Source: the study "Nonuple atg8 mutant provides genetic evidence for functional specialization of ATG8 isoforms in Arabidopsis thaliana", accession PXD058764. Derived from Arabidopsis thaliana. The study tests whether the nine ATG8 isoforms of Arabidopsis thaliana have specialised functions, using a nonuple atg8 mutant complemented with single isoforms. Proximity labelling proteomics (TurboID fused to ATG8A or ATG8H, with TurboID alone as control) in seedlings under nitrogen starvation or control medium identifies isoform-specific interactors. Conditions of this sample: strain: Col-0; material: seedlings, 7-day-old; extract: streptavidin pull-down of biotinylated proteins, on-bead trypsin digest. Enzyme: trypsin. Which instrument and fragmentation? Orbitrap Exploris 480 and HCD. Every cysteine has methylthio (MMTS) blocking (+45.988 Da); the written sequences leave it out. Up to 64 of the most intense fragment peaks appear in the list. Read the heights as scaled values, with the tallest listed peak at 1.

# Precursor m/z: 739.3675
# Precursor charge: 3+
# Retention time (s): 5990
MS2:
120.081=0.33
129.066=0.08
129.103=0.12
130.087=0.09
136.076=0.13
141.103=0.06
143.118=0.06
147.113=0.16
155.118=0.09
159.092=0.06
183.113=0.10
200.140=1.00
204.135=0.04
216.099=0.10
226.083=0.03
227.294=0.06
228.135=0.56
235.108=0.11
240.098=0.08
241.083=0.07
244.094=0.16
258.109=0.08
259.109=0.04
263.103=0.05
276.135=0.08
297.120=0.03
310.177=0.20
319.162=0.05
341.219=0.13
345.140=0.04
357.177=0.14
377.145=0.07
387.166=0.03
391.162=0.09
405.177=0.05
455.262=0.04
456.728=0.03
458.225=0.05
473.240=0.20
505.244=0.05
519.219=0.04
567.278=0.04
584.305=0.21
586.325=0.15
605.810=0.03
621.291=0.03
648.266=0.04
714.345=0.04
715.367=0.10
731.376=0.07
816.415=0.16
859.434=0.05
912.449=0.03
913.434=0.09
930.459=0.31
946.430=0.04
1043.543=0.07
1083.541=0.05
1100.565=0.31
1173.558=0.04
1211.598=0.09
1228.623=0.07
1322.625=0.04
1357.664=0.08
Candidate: NIINEFQEQGLNTELYYK
Estimated confidence: high, 99%
Other possibilities: -
PTMs: none
Formula: C100H150N24O33
Calculated mass: 2215.0797 Da
Share of listed intensity explained: 84%
Cleavages seen: 16 of 17
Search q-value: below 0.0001
Residues whose order the peaks leave open: N1-I2
Annotation:
120.081  Imm-F
129.103  y1-H2O
130.087  y1-NH3
136.076  Imm-Y
147.113  y1
200.140  a2
216.099  int. NT
226.083  int. NE-H2O
228.135  b2
240.098  int. QE-H2O
244.094  int. NE
258.109  int. QE
276.135  int. FQ
310.177  y2
341.219  b3
345.140  int. NTE
357.177  int. INE
387.166  int. EFQ-H2O
391.162  int. NEF
405.177  int. EFQ
455.262  b4
456.728  y7-H2O 2+
458.225  int. LNTE
473.240  y3
519.219  int. NEFQ
567.278  b5-NH3
584.305  b5
586.325  y4
605.810  y10-H2O 2+
714.345  b6-NH3
715.367  y5
731.376  b6
816.415  y6
859.434  b7
912.449  y7-H2O
913.434  y7-NH3
930.459  y7
1043.543  y8
1083.541  y9-NH3
1100.565  y9
1173.558  b10
1211.598  y10-NH3
1228.623  y10
1357.664  y11